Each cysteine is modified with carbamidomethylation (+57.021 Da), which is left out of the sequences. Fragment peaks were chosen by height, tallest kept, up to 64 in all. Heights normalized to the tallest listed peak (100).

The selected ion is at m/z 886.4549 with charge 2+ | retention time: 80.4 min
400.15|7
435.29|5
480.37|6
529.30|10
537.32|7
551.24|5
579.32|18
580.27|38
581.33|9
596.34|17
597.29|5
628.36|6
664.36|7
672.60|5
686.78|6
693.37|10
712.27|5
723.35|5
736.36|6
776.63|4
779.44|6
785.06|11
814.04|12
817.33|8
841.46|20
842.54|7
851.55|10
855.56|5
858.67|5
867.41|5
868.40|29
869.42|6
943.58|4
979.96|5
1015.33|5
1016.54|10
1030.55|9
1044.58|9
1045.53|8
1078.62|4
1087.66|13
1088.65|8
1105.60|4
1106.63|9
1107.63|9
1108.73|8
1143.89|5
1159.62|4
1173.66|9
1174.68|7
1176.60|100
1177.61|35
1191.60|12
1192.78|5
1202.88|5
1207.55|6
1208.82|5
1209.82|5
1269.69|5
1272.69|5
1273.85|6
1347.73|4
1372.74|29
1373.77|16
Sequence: ITANPVPEVQWNFEK
Confidence: 0.99
Alternatives: -
Chemical formula: C82H122N20O24 | Protein match: Glutathione peroxidase (MXAN_7090, Q1CWM0) | Residues: 133-147 | Organism: Myxococcus xanthus | Precursor neutral mass: 1770.895 Da | Order taken from the database: I1-T2, A3-N4, P5-V6, E8-V9, N12-K15
Peak annotations: 537.32 -> y4, 723.35 -> y5, 851.55 -> y6, 1176.60 -> y9, 1372.74 -> y11, 779.44 -> y13(2+), 400.15 -> b4, 596.34 -> b6, 693.37 -> b7, 1159.62 -> y9-NH3, 580.27 -> y9-H2O(2+), 480.37 -> b5-NH3, 579.32 -> b6-NH3, 597.29 -> b6+i, 1177.61 -> y9+i, 1373.77 -> y11+i

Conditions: The sample was prepared from Myxococcus xanthus DK 1622. Experimental condition: strain: DK1622; material: colony cells from interaction zone; medium: CTT agar (1.5%); pairing: wild type with wild type (non-boundary); genotype: wild type. The proteins had been digested by trypsin. Mass spectrometer LTQ Orbitrap Velos, fragmentation CID. Low-resolution MS/MS; allow 0.5 m/z on fragment masses.